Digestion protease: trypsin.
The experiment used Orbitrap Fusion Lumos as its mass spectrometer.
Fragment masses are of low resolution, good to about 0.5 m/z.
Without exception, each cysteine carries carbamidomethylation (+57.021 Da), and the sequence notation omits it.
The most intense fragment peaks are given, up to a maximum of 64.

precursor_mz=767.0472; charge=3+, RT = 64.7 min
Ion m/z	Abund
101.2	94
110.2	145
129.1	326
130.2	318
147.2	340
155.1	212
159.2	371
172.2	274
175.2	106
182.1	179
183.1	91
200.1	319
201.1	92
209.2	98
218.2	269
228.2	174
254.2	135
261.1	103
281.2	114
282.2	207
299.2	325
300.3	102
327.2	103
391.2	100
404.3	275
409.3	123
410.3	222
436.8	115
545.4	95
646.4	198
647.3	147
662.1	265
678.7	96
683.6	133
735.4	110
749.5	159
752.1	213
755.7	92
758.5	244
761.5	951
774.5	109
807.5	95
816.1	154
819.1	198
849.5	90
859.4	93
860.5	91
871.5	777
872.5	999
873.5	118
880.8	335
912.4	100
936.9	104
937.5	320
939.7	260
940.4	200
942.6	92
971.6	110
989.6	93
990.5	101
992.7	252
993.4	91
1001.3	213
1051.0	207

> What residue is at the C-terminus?
K, that is, lysine.

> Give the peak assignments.
761.5 → y6
871.5 → y14-H2O^2
159.2 → immonium W
147.2 → y1
880.8 → y14^2
129.1 → y1-H2O
299.2 → b3
200.1 → b2
404.3 → y3
172.2 → a2
218.2 → y2
939.7 → b16-H2O^2
410.3 → b4-NH3
1001.3 → y16^2
752.1 → y12^2
282.2 → b3-NH3
646.4 → y5
816.1 → y13^2
110.2 → immonium H
683.6 → y11^2
409.3 → b4-H2O
281.2 → b3-H2O
971.6 → y8-H2O
936.9 → y15^2
989.6 → y8

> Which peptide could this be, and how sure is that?
QAVQIEQHYGRPMDIEWAK - secure

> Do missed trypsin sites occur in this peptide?
No missed cleavages.

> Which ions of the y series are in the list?
y1, y2, y3, y5, y6, y8, y11, y12, y13, y14, y15 and y16.

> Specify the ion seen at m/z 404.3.
Assignment for m/z 404.3: y3, i.e. the last 3 residues (WAK), charge 1+.

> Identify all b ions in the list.
b2 and b3.